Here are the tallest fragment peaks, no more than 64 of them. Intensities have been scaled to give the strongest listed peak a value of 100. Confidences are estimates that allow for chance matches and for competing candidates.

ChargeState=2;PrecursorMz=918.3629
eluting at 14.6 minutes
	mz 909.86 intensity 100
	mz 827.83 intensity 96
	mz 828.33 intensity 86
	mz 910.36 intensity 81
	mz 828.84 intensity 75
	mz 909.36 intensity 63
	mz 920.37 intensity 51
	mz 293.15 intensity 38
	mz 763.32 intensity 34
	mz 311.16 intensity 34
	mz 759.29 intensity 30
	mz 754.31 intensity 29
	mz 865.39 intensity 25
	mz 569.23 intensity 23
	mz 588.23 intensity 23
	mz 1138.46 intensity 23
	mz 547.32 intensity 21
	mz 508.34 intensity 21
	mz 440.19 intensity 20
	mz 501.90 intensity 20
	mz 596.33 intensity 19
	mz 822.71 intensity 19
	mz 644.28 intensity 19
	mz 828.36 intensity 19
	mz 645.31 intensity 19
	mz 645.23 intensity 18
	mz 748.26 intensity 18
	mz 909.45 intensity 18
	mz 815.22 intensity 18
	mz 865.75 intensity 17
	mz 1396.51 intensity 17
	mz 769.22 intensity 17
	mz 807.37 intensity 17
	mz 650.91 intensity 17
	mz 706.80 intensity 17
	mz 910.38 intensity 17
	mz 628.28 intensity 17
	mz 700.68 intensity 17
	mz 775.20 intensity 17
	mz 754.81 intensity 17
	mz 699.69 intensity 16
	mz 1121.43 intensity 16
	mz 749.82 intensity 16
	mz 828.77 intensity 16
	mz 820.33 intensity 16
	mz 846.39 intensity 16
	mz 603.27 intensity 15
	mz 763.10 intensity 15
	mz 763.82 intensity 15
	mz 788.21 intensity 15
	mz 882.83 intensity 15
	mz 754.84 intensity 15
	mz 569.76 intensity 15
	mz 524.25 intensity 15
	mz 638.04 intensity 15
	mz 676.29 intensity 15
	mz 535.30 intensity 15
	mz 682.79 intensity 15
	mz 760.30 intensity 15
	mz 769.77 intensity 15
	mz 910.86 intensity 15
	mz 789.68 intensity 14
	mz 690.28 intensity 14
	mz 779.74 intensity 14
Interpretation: QDTRGSYGSDAEEEEY
Confidence in the match: almost certain
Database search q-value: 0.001; Precursor neutral mass: 1834.711 Da
Fragment assignments: 293.15 y2-H2O, 311.16 y2, 440.19 y3, 569.23 y4, 569.76 b11^2+, 628.28 b6-NH3, 645.31 b6, 763.32 b14^2+, 769.22 y6, 827.83 b15^2+, 865.39 b8, 909.36 prec-H2O^2+, 1121.43 b11-NH3, 1138.46 b11, 1396.51 b13

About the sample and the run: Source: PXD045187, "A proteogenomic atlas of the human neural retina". The sample material stems from Homo sapiens. Sample details: material: neural retina; clinical group: healthy (no visual impairment). Proteolytic enzyme: chymotrypsin. The measurements were made on timsTOF Pro 2. Fragments were measured at unit resolution, so match them within 0.5 m/z.